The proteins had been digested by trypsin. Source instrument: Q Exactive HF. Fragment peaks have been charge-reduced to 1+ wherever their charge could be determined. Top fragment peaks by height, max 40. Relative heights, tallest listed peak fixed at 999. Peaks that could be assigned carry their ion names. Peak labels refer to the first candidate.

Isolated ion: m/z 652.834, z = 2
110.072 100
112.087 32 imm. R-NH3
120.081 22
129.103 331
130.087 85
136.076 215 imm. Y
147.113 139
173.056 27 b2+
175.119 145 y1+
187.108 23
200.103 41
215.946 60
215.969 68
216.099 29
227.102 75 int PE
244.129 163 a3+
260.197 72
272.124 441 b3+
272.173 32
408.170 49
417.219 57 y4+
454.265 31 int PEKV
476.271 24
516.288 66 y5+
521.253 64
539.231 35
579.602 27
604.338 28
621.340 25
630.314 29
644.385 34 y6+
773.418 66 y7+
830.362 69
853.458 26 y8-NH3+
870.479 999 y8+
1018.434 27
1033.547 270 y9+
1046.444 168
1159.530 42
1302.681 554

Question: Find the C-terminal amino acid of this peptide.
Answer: Arginine, symbol R.

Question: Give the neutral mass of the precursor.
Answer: 1303.653 Da = 2 × (m/z − 1.00728).

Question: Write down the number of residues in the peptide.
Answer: Residue count: 12.

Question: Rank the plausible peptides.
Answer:
  DGVYPEKVNAGR: very strong

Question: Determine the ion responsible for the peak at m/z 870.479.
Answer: At m/z 870.479: y8+, corresponding to the last 8 residues (PEKVNAGR), charge 1+.

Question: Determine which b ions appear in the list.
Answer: b2 and b3.